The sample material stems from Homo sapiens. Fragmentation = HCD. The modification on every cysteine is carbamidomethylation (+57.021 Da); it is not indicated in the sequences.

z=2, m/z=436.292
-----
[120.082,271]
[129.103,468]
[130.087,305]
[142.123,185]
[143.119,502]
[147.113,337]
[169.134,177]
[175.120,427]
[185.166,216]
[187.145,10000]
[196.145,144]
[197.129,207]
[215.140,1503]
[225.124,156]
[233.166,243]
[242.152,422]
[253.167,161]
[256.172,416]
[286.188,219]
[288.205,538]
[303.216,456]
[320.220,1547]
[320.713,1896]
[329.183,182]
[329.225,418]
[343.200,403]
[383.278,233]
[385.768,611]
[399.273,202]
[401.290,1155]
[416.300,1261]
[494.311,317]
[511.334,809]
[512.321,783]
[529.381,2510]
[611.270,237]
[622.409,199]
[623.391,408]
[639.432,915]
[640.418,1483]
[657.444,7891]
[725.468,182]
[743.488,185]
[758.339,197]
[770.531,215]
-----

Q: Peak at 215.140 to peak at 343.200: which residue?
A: The spacing of 128.060 matches glutamine (Q), whose residue mass is 128.059.

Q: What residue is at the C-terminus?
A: K, that is, lysine.

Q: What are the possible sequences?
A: TLQLLRK
How sure: good
Other possibilities: TIQLLRK (speculative)
Leucine and isoleucine cannot be told apart here.

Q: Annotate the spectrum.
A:
187.15  a2
657.44  y5
529.38  y4
320.71  y5-NH3++
215.14  b2
640.42  y5-NH3
416.30  y3
511.33  internal QLLR
385.77  y6++
129.10  y1-H2O
303.22  y2
242.15  internal LQ
329.23  y5++
343.20  b3
147.11  y1
130.09  y1-NH3
383.28  internal LLR
286.19  y2-NH3
770.53  y6
197.13  b2-H2O
399.27  y3-NH3
725.47  b6

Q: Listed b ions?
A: b2, b3 and b6.

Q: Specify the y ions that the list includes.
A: y1, y2, y3, y4, y5 and y6.

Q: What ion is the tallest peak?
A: The annotation at m/z 187.145 is a2, which stands for the first 2 residues (TL), charge 1+, minus CO.

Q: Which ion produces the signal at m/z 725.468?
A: m/z 725.468 is assigned as b6, that is, the first 6 residues (TLQLLR), charge 1+.